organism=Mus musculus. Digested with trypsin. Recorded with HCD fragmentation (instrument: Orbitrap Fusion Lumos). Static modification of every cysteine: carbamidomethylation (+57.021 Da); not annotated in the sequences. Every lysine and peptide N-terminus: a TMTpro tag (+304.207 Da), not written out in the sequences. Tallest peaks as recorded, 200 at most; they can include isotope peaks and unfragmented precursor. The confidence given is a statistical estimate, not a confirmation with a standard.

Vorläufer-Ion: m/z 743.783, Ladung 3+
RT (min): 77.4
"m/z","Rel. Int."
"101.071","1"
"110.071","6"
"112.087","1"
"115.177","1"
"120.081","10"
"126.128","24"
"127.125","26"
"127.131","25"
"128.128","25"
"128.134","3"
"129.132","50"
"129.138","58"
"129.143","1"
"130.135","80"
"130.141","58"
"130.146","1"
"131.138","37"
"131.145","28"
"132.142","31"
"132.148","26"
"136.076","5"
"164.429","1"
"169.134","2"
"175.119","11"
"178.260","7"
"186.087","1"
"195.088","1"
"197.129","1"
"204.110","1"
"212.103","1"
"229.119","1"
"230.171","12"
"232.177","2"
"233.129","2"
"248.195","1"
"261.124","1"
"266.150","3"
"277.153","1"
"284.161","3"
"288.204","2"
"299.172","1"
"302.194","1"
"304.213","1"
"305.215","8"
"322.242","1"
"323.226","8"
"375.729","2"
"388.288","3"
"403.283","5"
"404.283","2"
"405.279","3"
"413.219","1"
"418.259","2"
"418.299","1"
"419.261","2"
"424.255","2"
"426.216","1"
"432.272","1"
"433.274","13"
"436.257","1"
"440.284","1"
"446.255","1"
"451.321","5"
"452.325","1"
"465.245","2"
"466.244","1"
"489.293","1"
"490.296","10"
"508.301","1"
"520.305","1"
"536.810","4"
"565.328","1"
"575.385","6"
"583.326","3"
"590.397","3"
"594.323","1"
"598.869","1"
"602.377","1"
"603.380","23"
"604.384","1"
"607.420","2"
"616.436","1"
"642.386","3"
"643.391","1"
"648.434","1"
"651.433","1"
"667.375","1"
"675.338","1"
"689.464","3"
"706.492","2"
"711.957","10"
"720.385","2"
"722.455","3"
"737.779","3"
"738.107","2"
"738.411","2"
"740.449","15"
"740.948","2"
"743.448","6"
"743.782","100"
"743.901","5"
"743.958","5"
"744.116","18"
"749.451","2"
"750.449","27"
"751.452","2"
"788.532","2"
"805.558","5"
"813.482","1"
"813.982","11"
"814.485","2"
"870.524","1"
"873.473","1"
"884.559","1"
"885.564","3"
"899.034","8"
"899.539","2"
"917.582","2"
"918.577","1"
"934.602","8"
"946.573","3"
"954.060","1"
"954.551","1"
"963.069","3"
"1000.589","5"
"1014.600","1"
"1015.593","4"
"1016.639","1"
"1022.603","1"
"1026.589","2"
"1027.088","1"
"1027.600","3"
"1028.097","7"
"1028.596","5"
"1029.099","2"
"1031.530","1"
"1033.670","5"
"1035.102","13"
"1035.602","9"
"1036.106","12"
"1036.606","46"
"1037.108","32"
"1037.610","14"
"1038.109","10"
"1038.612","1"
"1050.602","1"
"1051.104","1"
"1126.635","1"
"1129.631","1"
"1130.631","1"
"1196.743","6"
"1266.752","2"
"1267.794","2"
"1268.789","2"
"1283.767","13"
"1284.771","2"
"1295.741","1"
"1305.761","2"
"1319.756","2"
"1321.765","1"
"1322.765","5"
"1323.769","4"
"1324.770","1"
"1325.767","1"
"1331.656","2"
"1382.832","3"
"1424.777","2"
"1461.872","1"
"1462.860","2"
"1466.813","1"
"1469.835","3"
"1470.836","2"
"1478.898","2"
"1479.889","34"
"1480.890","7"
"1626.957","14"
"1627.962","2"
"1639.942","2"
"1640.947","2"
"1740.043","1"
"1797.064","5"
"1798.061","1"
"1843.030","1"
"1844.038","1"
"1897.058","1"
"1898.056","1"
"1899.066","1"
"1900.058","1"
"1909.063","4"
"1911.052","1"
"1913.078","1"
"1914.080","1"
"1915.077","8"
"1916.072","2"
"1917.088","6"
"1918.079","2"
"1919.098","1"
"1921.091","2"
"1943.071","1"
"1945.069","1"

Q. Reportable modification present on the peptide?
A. No modifications to list.

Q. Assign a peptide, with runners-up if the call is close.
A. QGIFPVSYVEVVKR
Estimated confidence: 0.99
Not ruled out: none

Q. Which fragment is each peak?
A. prec^3 = 743.782, tag reporter = 130.135, tag reporter = 130.141, tag reporter = 129.138, tag reporter = 129.132, tag reporter = 131.138, y10 = 1479.889, tag reporter = 132.142, tag reporter = 131.145, b4 = 750.449, tag reporter = 132.148, tag reporter = 127.125, tag reporter = 127.131, tag reporter = 128.128, tag reporter = 126.128, b3 = 603.380, prec^3 isotope = 744.116, y10^2 = 740.449, y11 = 1626.957, b1 = 433.274, y8 = 1283.767, y11^2 = 813.982, y1 = 175.119, Imm-F = 120.081, b2 = 490.296, y5 = 934.602, y13^2 = 899.034, cleaved tag = 305.215, y10 isotope = 1480.890, y7 = 1196.743, a3 = 575.385, y4 = 805.558, Imm-Y = 136.076, y13 = 1797.064, y6 = 1033.670, y4^2 = 403.283, b7-H2O = 1015.593, b6 = 946.573, prec-H2O^3 = 737.779, tag reporter = 128.134, a1 = 405.279, a4 = 722.455, y9 = 1382.832, internal-PVS-H2O = 266.150, y2-NH3 = 590.397, y3-NH3 = 689.464, y8^2 = 642.386, internal-PVS = 284.161, internal-PV-CO = 169.134, y11^2 isotope = 814.485, prec-H2O^3 isotope = 738.107, y3 = 706.492, y5-NH3 = 917.582, y10^2 isotope = 740.948, y11 isotope = 1627.962, b4 isotope = 751.452, b10 = 1424.777, y2 = 607.420, y10-NH3 = 1462.860, y13^2 isotope = 899.539, y4-NH3 = 788.532, y8 isotope = 1284.771, y12 = 1740.043, internal-PV = 197.129, tag reporter = 130.146, tag reporter = 129.143, y6-NH3 = 1016.639, b3 isotope = 604.384, y10-H2O = 1461.872, a6 = 918.577, y2^2 = 304.213, y13 isotope = 1798.061, internal-VE = 229.119, y12^2 = 870.524, b9 = 1295.741, internal-PVSYVE = 675.338, Imm-Q = 101.071, y7^2 = 598.869, Imm-R-NH3 = 112.087

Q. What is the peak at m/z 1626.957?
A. For m/z 1626.957, the assignment is y11: the last 11 residues (FPVSYVEVVKR), charge 1+.

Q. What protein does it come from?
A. Sorbin and SH3 domain-containing protein 2 (Sorbs2, Q3UTJ2), residues 1066 to 1079.

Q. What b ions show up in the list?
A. b1, b2, b3, b4, b6, b9 and b10.

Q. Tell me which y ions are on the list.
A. y1, y2, y3, y4, y5, y6, y7, y8, y9, y10, y11, y12 and y13.